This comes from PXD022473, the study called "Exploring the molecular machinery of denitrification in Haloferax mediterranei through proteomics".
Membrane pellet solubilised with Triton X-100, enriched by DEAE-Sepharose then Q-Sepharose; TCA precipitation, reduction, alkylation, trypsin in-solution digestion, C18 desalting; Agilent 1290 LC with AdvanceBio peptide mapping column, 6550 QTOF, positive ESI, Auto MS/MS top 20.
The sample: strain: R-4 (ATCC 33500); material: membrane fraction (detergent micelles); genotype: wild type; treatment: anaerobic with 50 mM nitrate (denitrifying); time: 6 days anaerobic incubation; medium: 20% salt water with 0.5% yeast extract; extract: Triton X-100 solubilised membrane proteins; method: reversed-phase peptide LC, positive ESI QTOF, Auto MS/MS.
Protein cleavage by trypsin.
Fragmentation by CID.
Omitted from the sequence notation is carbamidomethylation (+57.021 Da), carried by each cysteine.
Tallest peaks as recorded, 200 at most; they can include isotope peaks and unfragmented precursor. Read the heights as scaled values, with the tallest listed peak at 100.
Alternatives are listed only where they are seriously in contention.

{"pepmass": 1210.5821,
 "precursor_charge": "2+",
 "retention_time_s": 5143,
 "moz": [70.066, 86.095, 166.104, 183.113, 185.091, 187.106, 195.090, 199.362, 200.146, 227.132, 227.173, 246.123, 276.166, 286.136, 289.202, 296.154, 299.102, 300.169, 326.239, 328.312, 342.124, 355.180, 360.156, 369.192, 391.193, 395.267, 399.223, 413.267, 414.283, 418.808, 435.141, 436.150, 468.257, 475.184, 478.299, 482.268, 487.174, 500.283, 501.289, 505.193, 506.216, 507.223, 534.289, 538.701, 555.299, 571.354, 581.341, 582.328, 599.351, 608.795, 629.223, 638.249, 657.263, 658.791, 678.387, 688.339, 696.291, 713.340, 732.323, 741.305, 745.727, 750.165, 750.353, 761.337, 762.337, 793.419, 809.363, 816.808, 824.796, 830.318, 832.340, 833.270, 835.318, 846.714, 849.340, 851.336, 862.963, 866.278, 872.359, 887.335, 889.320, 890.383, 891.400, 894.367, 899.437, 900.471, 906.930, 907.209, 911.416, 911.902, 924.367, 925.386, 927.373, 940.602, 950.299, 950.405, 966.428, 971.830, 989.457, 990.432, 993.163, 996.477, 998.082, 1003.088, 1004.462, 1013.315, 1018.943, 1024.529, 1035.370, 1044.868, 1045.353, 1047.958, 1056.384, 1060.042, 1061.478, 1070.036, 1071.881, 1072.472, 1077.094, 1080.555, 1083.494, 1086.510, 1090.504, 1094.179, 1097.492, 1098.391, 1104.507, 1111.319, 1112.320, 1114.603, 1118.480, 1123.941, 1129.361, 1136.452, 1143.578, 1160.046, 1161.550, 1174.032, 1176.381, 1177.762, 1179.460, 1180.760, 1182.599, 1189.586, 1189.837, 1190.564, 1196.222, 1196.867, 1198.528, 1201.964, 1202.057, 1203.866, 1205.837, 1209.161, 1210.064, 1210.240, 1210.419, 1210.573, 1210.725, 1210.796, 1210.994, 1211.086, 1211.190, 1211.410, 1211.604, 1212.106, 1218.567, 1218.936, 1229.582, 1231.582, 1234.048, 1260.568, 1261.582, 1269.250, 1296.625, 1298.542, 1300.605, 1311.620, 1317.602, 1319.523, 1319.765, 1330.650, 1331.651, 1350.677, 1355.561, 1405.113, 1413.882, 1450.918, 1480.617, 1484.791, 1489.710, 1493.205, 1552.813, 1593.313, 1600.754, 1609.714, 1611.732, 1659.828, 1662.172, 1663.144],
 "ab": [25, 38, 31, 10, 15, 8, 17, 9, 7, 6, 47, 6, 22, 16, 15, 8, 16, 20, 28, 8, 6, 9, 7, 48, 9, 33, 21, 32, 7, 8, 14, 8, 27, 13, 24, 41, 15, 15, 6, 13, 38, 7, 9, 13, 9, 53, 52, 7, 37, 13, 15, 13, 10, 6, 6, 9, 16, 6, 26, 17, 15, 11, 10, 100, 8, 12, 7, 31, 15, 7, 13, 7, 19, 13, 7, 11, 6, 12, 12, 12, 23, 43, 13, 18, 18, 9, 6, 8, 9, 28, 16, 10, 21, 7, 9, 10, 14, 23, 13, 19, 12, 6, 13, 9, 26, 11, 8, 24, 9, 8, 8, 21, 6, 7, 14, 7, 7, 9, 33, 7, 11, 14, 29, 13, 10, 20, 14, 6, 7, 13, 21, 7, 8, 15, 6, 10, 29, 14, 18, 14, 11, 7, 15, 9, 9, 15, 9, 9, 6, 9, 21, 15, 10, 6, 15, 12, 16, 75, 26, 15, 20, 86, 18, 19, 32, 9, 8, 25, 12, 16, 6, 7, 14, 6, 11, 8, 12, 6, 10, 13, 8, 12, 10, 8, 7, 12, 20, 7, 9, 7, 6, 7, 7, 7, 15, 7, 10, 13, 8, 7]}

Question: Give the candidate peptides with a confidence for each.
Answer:
  LIVSWPDEYGAVTVEPSADDTR - 99%

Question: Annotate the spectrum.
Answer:
761.337 y7
1210.573 prec²⁺
571.354 a5
581.341 b5-H2O
227.173 b2
890.383 y8
506.216 y4
86.095 L/I immonium
599.351 b5
395.267 b4-H2O
413.267 b4
1090.504 y10
326.239 b3
732.323 y14-NH3²⁺
1004.462 y18²⁺
70.066 P immonium
276.166 y2
1202.057 prec-NH3²⁺
1047.958 y19²⁺
1231.582 b11
1659.828 b15
505.193 internal PDEY
989.457 y9
793.419 b7-H2O
872.359 y8-H2O
1330.650 b12
1300.605 y13-NH3
1317.602 y13
1331.651 b12+i
1097.492 y20²⁺
391.193 y3
911.416 y17²⁺
1072.472 y10-H2O
762.337 y7+i
507.223 y4+i
1609.714 y15
342.124 internal PDE
678.387 b6-H2O

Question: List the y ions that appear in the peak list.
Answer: y2, y3, y4, y7, y8, y9, y10, y13, y15, y17, y18, y19 and y20.

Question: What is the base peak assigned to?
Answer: What appears at m/z 761.337 is y7, namely the last 7 residues (PSADDTR), charge 1+.

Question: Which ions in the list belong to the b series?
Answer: b2, b3, b4, b5, b11, b12 and b15.

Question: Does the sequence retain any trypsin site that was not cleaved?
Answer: No missed cleavages.